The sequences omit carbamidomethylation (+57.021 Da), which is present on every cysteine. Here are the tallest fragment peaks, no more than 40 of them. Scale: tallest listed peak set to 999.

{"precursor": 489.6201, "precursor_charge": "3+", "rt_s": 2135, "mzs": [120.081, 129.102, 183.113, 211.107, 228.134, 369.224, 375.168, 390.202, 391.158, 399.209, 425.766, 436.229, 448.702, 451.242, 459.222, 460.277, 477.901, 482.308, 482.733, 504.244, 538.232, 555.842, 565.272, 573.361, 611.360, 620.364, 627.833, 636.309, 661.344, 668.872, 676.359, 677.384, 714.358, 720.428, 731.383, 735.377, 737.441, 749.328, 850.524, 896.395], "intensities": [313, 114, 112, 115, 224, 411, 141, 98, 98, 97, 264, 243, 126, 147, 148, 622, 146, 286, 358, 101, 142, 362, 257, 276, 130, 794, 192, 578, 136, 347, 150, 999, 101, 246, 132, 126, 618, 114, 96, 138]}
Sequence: LNEFLLPKISHR
Match probability: 99%
Could also be: nothing close
Error: -1.4 ppm; Share of listed intensity explained: 53%
What each peak is:
ion	m/z
y3	399.209
y6	737.441
y6 2+	369.224
y7	850.524
y7 2+	425.766
y8 2+	482.308
y9 2+	555.842
y10 2+	620.364
y11 2+	677.384
b2	228.134
b4	504.244
y10-H2O 2+	611.360
y11-NH3 2+	668.872
b2-NH3	211.107
int(EFL)	390.202
int(NEF)	391.158
immonium F	120.081
Probably co-isolated: NPYRSLVAEFNR (3+), giving b3 375.168, y3 436.229, y4 565.272, y5 636.309, b6 731.383, y6 735.377

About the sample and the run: The sample: run type: standard. Fragmentation technique: HCD. Sample: chemically synthesised peptides.